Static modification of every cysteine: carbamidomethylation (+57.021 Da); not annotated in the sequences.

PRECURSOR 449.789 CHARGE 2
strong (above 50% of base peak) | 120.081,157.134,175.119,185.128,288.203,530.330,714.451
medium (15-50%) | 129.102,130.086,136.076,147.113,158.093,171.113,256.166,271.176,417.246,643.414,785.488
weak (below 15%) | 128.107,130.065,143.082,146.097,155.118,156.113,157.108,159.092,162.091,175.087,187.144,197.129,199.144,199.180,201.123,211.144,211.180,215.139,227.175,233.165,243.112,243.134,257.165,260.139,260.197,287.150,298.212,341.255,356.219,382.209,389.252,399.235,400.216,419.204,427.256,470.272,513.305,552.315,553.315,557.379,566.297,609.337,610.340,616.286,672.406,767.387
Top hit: LAALIELR
Assignment confidence: 0.99
Next best: none
Modified residues: none
Molecular formula: C41H75N11O11
Theoretical neutral mass: 897.5648 Da
Matched intensity: 64%
Bonds covered: 7 of 7
From protein: Flagellar hook-associated protein 1 (flgK, Q73K70)
Location: 282-289
Organism: Treponema denticola
Measured neutral mass: 897.563 Da
Fragment assignments:
185.128 b(2)
157.134 a(2)
714.451 y(6)
288.203 y(2)
175.119 y(1)
530.330 y(4)
785.488 y(7)
643.414 y(5)
256.166 b(3)
417.246 y(3)
271.176 y(2)-NH3
158.093 y(1)-NH3
199.180 int. LI-CO
243.134 int. IE
215.139 int. IE-CO
227.175 int. LI
298.212 int. ALI
427.256 int. ALIE
356.219 int. LIE
400.216 y(3)-NH3
399.235 y(3)-H2O
513.305 y(4)-NH3
143.082 int. AA
157.108 y(1)-H2O

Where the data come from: The biological material was derived from Treponema denticola ATCC 35405. Recorded for this sample: strain: ATCC 35405. The digest was prepared with trypsin. MS instrument: Q Exactive.